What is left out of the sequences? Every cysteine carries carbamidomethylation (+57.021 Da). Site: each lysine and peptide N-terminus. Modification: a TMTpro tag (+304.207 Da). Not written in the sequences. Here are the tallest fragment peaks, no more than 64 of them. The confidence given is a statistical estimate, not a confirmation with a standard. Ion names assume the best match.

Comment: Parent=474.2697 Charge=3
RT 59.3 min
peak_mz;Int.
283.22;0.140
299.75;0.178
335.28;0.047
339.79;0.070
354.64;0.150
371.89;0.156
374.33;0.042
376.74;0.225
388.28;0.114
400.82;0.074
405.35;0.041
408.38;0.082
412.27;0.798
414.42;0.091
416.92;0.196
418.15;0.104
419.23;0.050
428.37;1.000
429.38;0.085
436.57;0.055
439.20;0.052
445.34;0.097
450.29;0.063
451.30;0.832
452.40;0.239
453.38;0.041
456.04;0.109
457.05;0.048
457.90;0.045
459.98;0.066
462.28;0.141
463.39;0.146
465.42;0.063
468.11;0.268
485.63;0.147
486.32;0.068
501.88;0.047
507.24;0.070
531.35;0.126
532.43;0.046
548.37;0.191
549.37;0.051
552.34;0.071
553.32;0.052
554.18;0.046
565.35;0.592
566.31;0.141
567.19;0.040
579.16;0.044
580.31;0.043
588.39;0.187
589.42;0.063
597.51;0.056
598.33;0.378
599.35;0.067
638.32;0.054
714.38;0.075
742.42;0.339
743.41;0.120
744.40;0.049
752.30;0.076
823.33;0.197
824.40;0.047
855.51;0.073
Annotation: y2++ at 299.75; b4++ at 376.74; b5++ at 412.27; y1+ at 451.30; y1+ 13C at 452.40; b6++ at 485.63; b2+ at 507.24; y2+ at 598.33; y2+ 13C at 599.35; b3+ at 638.32; b4+ at 752.30; b5+ at 823.33; b5+ 13C at 824.40
Proposed sequence: AMMNAFK (98%)
Mods: only the fixed ones | Bonds covered: 5 of 6 | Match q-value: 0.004 | From protein: Transcription initiation factor IIB (GTF2B, Q00403) | Residues: 113-119 | Organism: Homo sapiens | Precursor neutral mass: 1419.787 Da | Residues whose order the peaks leave open: A1-M2

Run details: Organism(s): Homo sapiens. Experimental condition: material: retina (macular punch inferior to fovea); mixed in multiplex: post-mortem interval 12 h and 18 h, 7 donors; fraction: high pH fraction 35% acetonitrile. Protease for the digest: trypsin. The spectra come from Orbitrap Eclipse, and fragmentation was by CID. Fragment tolerance: 0.5 m/z.